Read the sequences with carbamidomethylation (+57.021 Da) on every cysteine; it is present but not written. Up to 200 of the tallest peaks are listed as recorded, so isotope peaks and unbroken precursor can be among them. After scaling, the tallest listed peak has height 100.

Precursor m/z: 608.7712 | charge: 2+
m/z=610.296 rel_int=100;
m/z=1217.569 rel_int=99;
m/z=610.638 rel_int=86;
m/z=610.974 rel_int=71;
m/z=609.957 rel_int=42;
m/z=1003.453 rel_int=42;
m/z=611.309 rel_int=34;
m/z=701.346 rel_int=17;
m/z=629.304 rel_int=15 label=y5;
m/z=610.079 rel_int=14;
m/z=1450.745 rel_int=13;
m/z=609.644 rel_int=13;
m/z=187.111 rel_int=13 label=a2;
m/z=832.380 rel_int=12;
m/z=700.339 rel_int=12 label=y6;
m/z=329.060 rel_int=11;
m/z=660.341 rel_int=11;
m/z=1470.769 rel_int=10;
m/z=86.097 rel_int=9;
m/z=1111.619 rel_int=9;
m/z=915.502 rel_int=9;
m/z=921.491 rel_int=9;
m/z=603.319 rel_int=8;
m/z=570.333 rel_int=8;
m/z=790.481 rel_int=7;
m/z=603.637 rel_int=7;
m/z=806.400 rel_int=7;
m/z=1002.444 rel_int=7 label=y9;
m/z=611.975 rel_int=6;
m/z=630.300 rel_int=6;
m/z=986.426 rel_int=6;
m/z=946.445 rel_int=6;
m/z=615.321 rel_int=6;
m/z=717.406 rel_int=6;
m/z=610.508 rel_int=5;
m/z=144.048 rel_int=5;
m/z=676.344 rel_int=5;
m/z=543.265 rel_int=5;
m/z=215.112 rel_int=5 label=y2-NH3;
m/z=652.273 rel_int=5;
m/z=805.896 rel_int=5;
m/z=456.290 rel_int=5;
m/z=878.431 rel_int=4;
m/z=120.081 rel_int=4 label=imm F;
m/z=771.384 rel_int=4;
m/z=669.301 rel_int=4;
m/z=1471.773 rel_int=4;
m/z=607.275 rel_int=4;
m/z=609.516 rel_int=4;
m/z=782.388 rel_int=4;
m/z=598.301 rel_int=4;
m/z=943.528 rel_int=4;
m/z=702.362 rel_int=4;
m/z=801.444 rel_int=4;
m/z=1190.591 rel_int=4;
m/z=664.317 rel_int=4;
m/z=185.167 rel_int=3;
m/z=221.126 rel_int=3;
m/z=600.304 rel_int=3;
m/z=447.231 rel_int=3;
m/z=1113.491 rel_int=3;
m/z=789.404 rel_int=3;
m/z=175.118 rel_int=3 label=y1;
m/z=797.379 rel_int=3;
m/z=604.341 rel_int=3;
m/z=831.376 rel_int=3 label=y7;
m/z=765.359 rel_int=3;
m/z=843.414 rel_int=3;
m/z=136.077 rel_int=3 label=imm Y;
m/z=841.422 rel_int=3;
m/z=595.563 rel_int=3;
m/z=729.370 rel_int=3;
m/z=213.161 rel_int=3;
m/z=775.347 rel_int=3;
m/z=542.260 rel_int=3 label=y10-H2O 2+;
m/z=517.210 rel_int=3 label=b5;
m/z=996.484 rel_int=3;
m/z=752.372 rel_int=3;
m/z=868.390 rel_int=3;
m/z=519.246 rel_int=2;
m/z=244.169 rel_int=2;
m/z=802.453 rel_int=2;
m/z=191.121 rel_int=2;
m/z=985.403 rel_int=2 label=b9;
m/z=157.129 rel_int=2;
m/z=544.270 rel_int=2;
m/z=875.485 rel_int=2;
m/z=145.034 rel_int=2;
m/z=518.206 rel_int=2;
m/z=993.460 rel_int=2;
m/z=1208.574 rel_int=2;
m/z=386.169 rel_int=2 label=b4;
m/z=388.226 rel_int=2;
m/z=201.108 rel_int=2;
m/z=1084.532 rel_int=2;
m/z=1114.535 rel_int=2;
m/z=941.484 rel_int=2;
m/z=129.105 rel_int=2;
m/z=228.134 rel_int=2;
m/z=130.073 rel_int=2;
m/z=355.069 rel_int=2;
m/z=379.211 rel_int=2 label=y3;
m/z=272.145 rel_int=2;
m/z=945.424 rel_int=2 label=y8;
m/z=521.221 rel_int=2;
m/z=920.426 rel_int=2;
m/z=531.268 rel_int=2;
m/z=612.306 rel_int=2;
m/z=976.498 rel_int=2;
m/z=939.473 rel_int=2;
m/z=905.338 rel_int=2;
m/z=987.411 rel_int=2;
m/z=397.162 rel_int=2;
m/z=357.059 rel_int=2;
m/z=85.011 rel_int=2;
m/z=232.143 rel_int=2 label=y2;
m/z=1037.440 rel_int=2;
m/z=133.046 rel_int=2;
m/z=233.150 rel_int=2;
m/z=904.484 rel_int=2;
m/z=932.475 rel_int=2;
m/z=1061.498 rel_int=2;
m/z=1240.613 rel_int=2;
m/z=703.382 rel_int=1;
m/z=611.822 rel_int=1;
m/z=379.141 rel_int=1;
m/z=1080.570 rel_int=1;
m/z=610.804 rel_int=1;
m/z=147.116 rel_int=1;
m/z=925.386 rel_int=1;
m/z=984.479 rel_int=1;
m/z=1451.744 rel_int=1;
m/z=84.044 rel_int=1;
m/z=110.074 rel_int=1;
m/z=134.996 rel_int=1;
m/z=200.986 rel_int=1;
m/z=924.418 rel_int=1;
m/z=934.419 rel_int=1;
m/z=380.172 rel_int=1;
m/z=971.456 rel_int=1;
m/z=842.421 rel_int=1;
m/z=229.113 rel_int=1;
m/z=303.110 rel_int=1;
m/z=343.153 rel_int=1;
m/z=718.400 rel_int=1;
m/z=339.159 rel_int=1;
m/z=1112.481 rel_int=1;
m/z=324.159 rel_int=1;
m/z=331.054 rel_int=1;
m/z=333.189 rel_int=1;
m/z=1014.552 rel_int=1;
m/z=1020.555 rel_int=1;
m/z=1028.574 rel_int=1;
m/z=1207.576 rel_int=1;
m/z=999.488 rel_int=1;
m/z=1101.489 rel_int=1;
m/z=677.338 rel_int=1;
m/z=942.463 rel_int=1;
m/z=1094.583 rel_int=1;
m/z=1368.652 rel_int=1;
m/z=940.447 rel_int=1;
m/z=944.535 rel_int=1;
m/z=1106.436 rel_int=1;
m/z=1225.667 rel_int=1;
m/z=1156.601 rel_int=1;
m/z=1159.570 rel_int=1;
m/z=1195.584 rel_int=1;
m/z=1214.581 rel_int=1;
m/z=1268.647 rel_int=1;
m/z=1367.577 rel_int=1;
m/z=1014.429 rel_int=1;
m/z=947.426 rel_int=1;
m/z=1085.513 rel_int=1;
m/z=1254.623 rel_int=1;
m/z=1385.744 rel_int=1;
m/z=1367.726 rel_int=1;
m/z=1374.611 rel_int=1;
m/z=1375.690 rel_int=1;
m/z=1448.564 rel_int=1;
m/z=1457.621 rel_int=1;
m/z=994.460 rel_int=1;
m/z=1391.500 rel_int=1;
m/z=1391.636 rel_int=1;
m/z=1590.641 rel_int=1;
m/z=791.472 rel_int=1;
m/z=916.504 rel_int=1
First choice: DVGNMASYFGR, probability 90%
Calculated mass: 1215.5343 Da | Error: -5.3 ppm | Explained intensity: 8% | Bonds covered: 8 of 10 | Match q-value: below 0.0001

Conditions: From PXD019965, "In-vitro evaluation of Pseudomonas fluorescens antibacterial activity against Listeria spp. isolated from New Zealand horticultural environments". The biological material was derived from Pseudomonas fluorescens. Conditions of this sample: material: cells; medium: BHI broth; time: 24 h growth; extract: whole-cell lysate, tryptic digest. Proteolysis was carried out with trypsin. The mass spectrometer used for acquisition was TripleTOF 6600.